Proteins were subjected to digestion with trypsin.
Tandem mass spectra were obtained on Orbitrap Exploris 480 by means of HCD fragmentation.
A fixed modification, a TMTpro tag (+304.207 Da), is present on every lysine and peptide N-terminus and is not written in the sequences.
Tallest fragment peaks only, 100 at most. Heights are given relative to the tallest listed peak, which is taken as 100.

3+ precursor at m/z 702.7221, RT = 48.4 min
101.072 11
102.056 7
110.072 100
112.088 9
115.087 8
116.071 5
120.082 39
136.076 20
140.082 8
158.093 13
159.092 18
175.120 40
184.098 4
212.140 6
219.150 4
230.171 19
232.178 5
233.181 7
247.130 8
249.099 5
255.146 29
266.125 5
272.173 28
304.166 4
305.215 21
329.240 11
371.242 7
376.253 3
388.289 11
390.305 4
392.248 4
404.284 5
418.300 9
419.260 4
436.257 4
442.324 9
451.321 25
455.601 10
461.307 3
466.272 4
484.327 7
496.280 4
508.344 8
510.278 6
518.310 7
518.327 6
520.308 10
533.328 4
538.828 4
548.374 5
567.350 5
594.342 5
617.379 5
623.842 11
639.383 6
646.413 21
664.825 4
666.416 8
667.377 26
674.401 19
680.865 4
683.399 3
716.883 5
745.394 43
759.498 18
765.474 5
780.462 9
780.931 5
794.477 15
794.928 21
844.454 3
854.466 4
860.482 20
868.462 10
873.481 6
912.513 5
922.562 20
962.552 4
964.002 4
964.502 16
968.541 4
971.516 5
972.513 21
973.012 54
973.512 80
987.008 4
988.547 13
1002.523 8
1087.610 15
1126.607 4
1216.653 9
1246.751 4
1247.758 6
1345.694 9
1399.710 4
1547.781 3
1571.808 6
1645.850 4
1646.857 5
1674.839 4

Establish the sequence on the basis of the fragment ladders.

The precursor is at m/z 702.7221, its charge is 3+, and its neutral mass is 2105.144 Da.

y series (read from the C-terminus; start 19.018, water plus a proton):
y1 175.120: +156.102 = R
y2 272.173: +97.053 = P
y3 371.242: +99.069 = V
y4 518.310: +147.068 = F
y5 617.379: +99.069 = V
y6 674.401: +57.022 = G
y7 860.482: +186.081 = W
y8 988.547: +128.065 = Q
y9 1087.610: +99.063 = V
y10 1216.653: +129.043 = E
y11 1345.694: +129.041 = E
Taking the last y ion from MH+ leaves 760.46 = residues left unassigned

The b series is read from the N-terminus and starts from a proton (1.007):
b1 419.260: +418.253 = N with the terminal +304.21
b2 518.327: +99.067 = V

The complement of y 1345.694 lies 243.14 from b 518.327: possibly R + S

These singly charged ions give only part of the sequence: NV[gap 243.14]EEVQWGVFVPR.

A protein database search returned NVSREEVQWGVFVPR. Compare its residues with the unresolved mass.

243.14 = SR (calculated 243.133)
Whole peptide: calculated 2105.134 Da, measured 2105.144.

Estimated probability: 99%
Peak labels:
101.072 Imm-Q
102.056 Imm-E
112.088 Imm-R-NH3
120.082 Imm-F
158.093 y1-NH3
159.092 Imm-W
175.120 y1
255.146 y2-NH3
272.173 y2
304.166 GVF internal
305.215 tag ion
371.242 y3
419.260 b1
510.278 b6++
518.310 y4
518.327 b2
617.379 y5
623.842 b8++
674.401 y6
716.883 b9++
745.394 b10++
794.928 b11++
844.454 y14++
860.482 y7
868.462 b12++
873.481 b5-NH3
971.516 y8-NH3
988.547 y8
1002.523 b6-NH3
1087.610 y9
1216.653 y10
1345.694 y11
1571.808 b11-NH3